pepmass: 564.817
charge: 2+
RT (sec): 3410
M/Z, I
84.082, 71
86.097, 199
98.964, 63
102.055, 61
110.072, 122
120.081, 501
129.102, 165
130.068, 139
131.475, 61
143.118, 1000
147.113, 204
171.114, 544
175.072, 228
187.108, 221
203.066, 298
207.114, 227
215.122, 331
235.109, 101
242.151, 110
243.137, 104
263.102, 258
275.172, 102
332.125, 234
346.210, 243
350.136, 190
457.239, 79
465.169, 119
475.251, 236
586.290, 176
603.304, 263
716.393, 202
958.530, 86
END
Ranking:
  AVELLQEAGAK, probability 99%
Elemental formula: C49H85N13O17 | Bonds covered: 7 of 10 | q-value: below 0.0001 | Protein: Malonyl CoA-acyl carrier protein transacylase (fabD, A0A0H2ZQZ1) | Position in protein: 177-187 | Order not fixed by the main ion series: A1-V2, E3-L4, G9-A10
Identified fragments:
84.082 → imm(K-NH3)
86.097 → imm(L/I)
102.055 → imm(E)
129.102 → y1-H2O+
143.118 → a2+
147.113 → y1+
171.114 → b2+
242.151 → internal LQ
275.172 → y3+
346.210 → y4+
457.239 → y5-H2O+
475.251 → y5+
586.290 → y6-NH3+
603.304 → y6+
716.393 → y7+
958.530 → y9+

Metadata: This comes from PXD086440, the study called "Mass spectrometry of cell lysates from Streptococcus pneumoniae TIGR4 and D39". Species listed for the study: Streptococcus pneumoniae TIGR4 and Streptococcus pneumoniae D39. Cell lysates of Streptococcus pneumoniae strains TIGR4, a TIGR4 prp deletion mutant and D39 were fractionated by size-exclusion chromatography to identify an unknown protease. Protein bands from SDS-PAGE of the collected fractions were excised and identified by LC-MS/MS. The peptides come from proteins digested with trypsin. Note that the instrument was Q Exactive HF.